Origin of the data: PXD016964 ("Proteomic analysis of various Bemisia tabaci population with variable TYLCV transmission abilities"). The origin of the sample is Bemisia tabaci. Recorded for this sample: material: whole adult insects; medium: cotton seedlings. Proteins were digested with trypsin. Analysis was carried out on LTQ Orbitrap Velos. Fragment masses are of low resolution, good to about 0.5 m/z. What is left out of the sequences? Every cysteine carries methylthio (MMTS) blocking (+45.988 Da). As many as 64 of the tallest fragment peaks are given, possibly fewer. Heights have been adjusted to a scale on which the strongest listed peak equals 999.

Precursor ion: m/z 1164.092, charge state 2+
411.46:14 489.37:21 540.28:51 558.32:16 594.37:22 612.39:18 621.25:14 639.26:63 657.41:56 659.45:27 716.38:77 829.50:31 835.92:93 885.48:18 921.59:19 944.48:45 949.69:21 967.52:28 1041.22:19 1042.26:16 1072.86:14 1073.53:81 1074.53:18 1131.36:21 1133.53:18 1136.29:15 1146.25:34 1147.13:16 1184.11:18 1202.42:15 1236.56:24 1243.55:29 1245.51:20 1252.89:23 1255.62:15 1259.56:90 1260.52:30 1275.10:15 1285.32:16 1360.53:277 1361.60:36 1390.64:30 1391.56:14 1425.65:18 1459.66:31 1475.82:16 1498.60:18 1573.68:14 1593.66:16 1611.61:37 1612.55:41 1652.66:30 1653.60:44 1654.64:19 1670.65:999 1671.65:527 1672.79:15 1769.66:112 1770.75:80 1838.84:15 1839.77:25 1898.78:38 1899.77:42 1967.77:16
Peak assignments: 489.37 (y4); 659.45 (y6 +GL); 716.38 (y7 +G); 829.50 (y8 +I); 944.48 (y9 +D); 1073.53 (y10 +E); 1259.56 (y11 +W); 1360.53 (y12 +T); 1459.66 (y13 +V); 1670.65 (y15 +PN); 835.92 (y15^2); 1769.66 (y16 +V); 1898.78 (y17 +E); 657.41 (b6); 967.52 (b9 +PNV); 1498.60 (b13); 1611.61 (b14 +I); 1838.84 (b17 +GGL); 1652.66 (y15-18); 1653.60 (y15-17); 540.28 (b5-18); 639.26 (b6-18); 1236.56 (b11-18); 1074.53 (y10 M+1); 1260.52 (y11 M+1); 1361.60 (y12 M+1); 1612.55 (b14 M+1); 1654.64 (y15-17 M+1); 1671.65 (y15 M+1); 1770.75 (y16 M+1); 1899.77 (y17 M+1)
Match: ETVVEVPNVTWEDIGGLENVK 99%
Formula: C103H163N25O36
Theoretical neutral mass: 2326.1693 Da
Intensity explained: 83%
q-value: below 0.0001
Observed mass: 2326.169 Da
Order taken from the database: E1-V4, P7-N8, G16-L17, E18-K21